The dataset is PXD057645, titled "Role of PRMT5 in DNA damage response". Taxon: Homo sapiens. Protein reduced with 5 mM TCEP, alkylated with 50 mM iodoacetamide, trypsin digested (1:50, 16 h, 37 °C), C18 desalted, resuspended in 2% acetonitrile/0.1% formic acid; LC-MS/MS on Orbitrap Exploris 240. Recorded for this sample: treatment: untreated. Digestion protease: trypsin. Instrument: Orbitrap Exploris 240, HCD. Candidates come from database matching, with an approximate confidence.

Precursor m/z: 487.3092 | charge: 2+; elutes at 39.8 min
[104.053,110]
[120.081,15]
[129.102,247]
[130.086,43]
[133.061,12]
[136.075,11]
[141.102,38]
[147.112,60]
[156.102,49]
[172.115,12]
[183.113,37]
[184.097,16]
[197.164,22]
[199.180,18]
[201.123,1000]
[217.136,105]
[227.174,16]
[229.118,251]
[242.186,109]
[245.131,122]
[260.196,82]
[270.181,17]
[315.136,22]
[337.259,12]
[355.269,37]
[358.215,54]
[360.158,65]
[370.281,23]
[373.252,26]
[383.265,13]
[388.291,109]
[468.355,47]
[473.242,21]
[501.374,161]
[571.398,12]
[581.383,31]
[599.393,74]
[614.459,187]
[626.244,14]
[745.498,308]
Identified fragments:
mz,ion
104.053,M immonium
129.102,y1-H2O
130.086,y1-NH3
147.112,y1
199.180,internal LI-CO
201.123,a2
217.136,internal IM-CO
227.174,internal LI
229.118,b2
242.186,y2-H2O
245.131,internal IM
260.196,y2
355.269,internal LIK
358.215,internal IML
360.158,b3
370.281,y3-H2O
373.252,y6 2+
388.291,y3
468.355,internal LIKL
473.242,b4
501.374,y4
614.459,y5
745.498,y6
Interpretation: DIMLIKLK (confident)
Elemental formula: C45H84N10O11S
Calculated mass: 972.6042 Da
Precursor error: -0.3 ppm
Share of listed intensity explained: 89%
Backbone bonds with an ion: 6 of 7
Peptide ends: one end was not made by the enzyme
Order not shown by the fragments: D1-I2